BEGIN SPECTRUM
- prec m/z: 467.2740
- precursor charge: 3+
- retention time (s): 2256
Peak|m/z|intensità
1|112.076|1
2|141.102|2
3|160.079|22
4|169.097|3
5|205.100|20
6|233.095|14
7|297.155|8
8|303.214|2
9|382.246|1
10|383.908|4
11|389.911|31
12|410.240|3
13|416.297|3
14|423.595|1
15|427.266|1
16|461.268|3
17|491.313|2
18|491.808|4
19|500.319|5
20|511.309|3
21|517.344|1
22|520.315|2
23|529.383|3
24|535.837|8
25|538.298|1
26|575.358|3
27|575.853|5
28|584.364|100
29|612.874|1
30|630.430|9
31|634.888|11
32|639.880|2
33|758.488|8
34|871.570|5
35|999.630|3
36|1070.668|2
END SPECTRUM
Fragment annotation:
- y2 +RK, 303.21
- y3 +L, 416.30
- y4 +L, 529.38
- y5 +T, 630.43
- y6 +Q, 758.49
- y7 +I, 871.57
- y8 +Q, 999.63
- y8²⁺, 500.32
- y9 +A, 1070.67
- y9²⁺, 535.84
- y10²⁺ +P, 584.36
- y10³⁺, 389.91
- y11²⁺ +T, 634.89
- y11³⁺, 423.60
- b2 +MT, 233.10
- y8-H2O²⁺, 491.31
- y8-NH3²⁺, 491.81
- y10-H2O²⁺, 575.36
- y10-NH3²⁺, 575.85
- a2, 205.10
- parent-H2O³⁺, 461.27
- int. PA-CO, 141.10
- int. PA, 169.10
- int. PAQ, 297.16
- int. PAQI, 410.24
- int. PAQIQ, 538.30
Ranking:
* MTPAQIQTLLRK (secure)
Modified residues: none | Chemical formula: C61H110N18O17S | Calculated mass: 1398.8017 Da | Precursor neutral mass: 1398.800 Da

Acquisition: Precursor fragmentation: HCD. These are synthetic peptides, not a digest.